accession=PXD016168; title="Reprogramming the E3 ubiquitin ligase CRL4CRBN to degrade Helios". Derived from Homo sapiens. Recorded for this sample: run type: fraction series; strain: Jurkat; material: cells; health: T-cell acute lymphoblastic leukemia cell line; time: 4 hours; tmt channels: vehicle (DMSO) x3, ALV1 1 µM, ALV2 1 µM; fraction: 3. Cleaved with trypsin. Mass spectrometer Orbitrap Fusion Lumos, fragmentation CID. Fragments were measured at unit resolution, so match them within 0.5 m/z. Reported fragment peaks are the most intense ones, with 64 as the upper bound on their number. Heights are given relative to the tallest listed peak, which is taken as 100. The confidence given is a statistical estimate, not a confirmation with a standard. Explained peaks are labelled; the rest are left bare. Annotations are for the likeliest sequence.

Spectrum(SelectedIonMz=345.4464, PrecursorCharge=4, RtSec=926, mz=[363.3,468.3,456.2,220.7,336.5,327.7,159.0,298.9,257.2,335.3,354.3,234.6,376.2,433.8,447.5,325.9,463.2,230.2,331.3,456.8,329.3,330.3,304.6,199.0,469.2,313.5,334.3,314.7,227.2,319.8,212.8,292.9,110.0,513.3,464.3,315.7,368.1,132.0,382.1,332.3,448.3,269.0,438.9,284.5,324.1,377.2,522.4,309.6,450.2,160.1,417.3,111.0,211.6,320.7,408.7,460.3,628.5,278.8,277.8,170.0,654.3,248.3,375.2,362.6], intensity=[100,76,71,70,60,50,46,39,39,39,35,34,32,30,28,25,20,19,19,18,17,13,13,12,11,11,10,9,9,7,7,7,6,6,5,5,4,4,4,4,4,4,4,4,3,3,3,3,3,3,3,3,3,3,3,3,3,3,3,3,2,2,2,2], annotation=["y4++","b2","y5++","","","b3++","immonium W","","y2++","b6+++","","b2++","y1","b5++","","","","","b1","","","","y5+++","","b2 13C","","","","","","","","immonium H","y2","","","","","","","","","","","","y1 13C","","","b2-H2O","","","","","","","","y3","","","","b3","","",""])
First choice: [TMT6plex]-THWPDHK[TMT6plex]
Est. probability: 0.99
Modified residues: a TMT 6/10/11-plex tag on the N-terminus and a TMT 6/10/11-plex tag on K7 | Chemical formula: C58[13C]8H97N15[15N]2O15 | Theoretical neutral mass: 1377.7559 Da | Mass error: +0.4 ppm | Share of listed intensity explained: 54% | Bond coverage: 6 of 6 | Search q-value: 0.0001 | Neutral mass: 1377.756 Da | Residues whose order the peaks leave open: none